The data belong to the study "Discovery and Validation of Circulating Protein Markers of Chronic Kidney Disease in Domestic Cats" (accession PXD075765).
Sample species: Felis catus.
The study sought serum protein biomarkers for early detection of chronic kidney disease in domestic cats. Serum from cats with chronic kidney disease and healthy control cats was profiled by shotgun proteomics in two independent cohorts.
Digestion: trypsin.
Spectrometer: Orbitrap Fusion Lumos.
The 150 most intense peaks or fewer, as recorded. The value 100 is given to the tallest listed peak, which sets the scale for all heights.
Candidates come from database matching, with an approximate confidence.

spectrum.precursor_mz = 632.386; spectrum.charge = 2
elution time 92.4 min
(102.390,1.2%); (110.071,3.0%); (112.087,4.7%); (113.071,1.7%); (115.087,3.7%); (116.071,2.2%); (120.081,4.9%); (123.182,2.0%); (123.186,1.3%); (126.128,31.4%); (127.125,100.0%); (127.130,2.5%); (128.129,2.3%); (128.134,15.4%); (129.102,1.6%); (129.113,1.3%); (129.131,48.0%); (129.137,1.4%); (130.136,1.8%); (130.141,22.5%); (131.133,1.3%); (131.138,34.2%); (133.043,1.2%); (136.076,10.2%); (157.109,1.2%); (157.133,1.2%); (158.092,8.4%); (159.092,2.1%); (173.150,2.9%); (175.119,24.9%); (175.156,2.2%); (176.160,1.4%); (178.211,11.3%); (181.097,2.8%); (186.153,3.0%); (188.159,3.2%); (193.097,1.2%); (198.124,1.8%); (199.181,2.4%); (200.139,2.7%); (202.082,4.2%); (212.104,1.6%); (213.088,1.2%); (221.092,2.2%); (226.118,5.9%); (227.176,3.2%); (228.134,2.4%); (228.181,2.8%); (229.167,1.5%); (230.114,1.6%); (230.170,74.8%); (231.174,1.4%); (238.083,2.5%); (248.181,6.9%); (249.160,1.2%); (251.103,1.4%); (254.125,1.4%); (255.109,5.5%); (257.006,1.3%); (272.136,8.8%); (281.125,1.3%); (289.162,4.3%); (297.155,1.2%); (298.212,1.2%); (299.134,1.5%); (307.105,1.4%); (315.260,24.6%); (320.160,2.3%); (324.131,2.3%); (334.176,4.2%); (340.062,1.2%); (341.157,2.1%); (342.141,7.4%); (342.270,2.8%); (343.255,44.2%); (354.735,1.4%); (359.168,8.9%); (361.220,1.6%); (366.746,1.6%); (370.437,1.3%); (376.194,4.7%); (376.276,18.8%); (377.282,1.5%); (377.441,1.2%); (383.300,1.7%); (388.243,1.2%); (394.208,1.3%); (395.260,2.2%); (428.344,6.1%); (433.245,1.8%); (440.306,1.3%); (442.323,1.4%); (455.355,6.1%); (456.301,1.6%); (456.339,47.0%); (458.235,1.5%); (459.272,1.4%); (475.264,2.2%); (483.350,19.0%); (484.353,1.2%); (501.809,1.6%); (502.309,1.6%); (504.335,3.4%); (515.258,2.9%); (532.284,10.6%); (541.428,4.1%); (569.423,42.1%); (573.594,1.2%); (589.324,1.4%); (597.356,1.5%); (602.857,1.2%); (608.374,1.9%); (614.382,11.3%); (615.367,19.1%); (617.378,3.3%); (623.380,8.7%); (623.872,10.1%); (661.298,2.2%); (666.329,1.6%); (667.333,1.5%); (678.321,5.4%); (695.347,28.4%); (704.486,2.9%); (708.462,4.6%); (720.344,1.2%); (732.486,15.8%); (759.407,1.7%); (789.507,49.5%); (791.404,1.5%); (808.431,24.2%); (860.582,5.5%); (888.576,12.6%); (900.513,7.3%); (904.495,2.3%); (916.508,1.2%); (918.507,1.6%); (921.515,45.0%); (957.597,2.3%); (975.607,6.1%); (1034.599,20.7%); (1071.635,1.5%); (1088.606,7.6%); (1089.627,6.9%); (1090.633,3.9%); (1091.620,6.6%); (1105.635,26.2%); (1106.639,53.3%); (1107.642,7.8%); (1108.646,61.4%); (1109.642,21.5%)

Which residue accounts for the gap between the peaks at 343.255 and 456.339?
The interval measures 113.084 and matches leucine or isoleucine (L/I), residue mass 113.084.

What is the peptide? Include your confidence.
(+229.16)-LLIYGVSNR (secure, 99%)

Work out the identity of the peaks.
ion	m/z
R-17 immonium	112.09
tag reporter	126.13
tag reporter	127.13
tag reporter	127.13
tag reporter	128.13
tag reporter	128.13
R immonium	129.11
tag reporter	129.13
tag reporter	129.14
tag reporter	130.14
tag reporter	130.14
tag reporter	131.13
tag reporter	131.14
Y immonium	136.08
y1-18	157.11
y1-17	158.09
y1	175.12
internal-YG-28	193.10
internal-LI-28	199.18
internal-SN	202.08
internal-YG	221.09
internal-LI	227.18
cleaved tag	230.17
cleaved tag 13C	231.17
y2-17	272.14
y2	289.16
a1	315.26
internal-YGV	320.16
internal-IYG	334.18
b1	343.26
y3-17	359.17
y3	376.19
a2	428.34
internal-IYGV	433.25
b2	456.34
y4-17	458.24
y4	475.26
y5-17	515.26
y5	532.28
a3	541.43
b3	569.42
precursor-18^2	623.38
precursor-17^2	623.87
y6-17	678.32
y6	695.35
a4	704.49
b4	732.49
b5	789.51
y7-17	791.40
y7	808.43
a6	860.58
b6	888.58
y8-17	904.50
y8	921.52
b7-18	957.60
b7	975.61
b8-18	1071.64

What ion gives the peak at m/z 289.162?
Peak m/z 289.162 -> y2: the last 2 residues (NR), charge 1+.

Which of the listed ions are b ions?
b1, b2, b3, b4, b5, b6 and b7.

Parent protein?
Ig kappa chain (A0A291NH06), residues 71 to 79.